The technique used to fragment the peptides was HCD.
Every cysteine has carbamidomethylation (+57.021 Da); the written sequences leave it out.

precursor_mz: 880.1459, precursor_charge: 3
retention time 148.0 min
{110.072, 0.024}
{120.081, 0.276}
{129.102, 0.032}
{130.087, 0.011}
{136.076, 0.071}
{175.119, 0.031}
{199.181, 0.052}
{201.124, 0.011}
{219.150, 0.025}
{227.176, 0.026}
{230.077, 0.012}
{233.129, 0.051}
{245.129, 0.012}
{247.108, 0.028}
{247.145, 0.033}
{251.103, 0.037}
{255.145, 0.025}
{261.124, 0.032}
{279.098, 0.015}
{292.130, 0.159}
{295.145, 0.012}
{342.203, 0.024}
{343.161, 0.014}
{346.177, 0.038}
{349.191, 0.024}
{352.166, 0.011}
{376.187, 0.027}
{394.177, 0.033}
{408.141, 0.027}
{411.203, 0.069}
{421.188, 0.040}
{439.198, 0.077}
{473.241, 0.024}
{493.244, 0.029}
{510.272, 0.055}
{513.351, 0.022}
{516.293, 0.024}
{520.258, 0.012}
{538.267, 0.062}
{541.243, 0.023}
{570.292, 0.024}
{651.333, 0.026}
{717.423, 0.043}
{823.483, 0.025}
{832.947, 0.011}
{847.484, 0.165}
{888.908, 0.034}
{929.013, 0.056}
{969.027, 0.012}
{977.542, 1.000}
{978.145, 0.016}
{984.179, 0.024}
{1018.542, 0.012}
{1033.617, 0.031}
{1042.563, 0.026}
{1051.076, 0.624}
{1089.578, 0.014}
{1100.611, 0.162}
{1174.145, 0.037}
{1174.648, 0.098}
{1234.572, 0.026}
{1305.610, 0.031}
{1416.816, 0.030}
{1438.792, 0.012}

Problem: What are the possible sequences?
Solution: SGFFVFPYPYPFRPLPPIPFPR
Confidence: fairly high

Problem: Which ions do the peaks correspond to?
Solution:
175.119,y(1)
516.293,y(4)
823.483,y(7)
1033.617,y(9)
717.423,y(12) 2+
847.484,y(14) 2+
929.013,y(15) 2+
977.542,y(16) 2+
1051.076,y(17) 2+
1100.611,y(18) 2+
1174.145,y(19) 2+
292.130,b(3)
439.198,b(4)
538.267,b(5)
255.145,y(2)-NH3
1416.816,y(12)-NH3
969.027,y(16)-NH3 2+
1042.563,y(17)-NH3 2+
421.188,b(4)-H2O
520.258,b(5)-H2O
411.203,a(4)
510.272,a(5)
219.150,internal FV-CO
233.129,internal PY-CO
245.129,internal FP
247.145,internal FV
261.124,internal PY
295.145,internal FF
352.166,internal GFF
120.081,imm F
136.076,imm Y
1174.648,y(19) 2+ isotope

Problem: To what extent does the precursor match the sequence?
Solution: Since the calculated m/z is 880.1385, the error works out to +8.4 ppm.